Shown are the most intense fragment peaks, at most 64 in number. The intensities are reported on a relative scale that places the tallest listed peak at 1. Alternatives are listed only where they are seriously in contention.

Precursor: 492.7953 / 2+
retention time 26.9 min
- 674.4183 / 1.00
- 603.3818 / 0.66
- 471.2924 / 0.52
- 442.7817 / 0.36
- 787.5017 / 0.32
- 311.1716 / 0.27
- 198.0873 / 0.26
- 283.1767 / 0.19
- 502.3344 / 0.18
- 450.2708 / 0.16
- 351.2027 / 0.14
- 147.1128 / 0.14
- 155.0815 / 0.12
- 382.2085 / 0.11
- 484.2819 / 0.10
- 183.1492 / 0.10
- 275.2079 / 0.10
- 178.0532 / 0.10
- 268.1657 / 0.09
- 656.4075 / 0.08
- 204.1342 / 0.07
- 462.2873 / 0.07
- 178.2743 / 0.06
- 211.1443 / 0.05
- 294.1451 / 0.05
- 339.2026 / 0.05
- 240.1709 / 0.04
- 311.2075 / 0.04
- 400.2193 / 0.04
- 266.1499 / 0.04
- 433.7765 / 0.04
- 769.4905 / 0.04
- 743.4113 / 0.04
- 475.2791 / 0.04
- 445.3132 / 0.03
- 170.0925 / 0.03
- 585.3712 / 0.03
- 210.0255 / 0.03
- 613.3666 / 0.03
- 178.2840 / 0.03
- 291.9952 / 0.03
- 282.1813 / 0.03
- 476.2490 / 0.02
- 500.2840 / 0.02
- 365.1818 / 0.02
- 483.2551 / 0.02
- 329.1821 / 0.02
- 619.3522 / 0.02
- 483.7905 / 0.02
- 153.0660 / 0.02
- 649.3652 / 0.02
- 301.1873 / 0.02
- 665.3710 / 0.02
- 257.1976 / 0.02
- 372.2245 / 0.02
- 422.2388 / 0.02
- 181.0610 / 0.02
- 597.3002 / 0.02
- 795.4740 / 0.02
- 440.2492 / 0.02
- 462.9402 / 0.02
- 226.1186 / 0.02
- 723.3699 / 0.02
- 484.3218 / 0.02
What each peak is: 147.11 (y1); 275.21 (y2); 445.31 (y4); 502.33 (y5); 603.38 (y6); 674.42 (y7); 787.50 (y8); 442.78 (y9^2); 198.09 (b2); 311.17 (b3); 382.21 (b4); 483.26 (b5); 597.30 (b7); 257.20 (y2-H2O); 585.37 (y6-H2O); 656.41 (y7-H2O); 769.49 (y8-H2O); 433.78 (y9-H2O^2); 170.09 (a2); 283.18 (a3); 483.79 (prec-H2O^2); 484.28 (prec-NH3^2); 183.15 (PL-CO internal); 211.14 (PL internal); 282.18 (PLA internal); 329.18 (TGGI internal); 440.25 (PLATG internal)
Possible peptides:
- [Carbamyl]-GPLATGGIKK: 85%
Modifications: carbamylation on the N-terminus | Calculated monoisotopic mass: 983.5764 Da | Precursor error: -0.3 ppm | Cleavages seen: 9 of 9 | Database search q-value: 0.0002 | Order taken from the database: none

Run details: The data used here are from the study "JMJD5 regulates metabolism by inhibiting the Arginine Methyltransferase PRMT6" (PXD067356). The study's record names Homo sapiens and Mus musculus. Experimental condition: genotype: JMJD5 wild type. Protease used: trypsin. The instrument was Orbitrap Fusion Lumos, and the fragmentation method was HCD.